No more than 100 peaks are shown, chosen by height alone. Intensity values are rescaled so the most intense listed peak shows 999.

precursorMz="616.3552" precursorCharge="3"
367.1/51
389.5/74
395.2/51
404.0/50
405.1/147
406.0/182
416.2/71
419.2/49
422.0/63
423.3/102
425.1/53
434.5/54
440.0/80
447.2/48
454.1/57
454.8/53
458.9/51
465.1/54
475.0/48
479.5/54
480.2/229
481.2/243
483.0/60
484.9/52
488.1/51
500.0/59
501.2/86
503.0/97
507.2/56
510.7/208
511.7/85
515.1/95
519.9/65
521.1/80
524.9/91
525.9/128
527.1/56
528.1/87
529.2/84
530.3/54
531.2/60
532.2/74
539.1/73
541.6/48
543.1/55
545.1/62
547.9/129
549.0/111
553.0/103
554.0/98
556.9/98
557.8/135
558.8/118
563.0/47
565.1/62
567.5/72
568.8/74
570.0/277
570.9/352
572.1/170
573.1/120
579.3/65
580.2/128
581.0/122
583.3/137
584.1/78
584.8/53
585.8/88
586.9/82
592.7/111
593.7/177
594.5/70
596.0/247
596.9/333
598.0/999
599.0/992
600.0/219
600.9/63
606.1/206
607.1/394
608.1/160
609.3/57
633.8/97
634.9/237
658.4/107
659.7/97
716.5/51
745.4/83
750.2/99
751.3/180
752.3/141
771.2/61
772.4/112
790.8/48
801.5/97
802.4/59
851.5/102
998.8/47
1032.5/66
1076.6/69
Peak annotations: 416.2 = y4, 658.4 = y6 +EL, 634.9 = y12^2+, 395.2 = b4, 579.3 = b6 +PS, 1076.6 = b11, 801.5 = b16^2+
ID: PALLPSPEAEAIELAVVK
Certainty: strong, 85%
Alternative assignments: something unlisted (very weak, 15%)
Elemental formula: C85H143N19O26 | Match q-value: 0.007 | From protein: NMDA receptor synaptonuclear signaling and neuronal migration factor (NSMF, Q6X4W1) | Protein positions: 108-125

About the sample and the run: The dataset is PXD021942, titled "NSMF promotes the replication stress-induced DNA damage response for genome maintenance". The sample comes from Homo sapiens. Experimental condition: strain: HEK293T; material: cell lysate; extract: FLAG-M2 immunoprecipitation, in-gel digest. The proteins had been digested by trypsin. Precursors were fragmented using CID; instrument: Orbitrap Fusion Lumos. Fragments were measured at unit resolution, so match them within 0.5 m/z.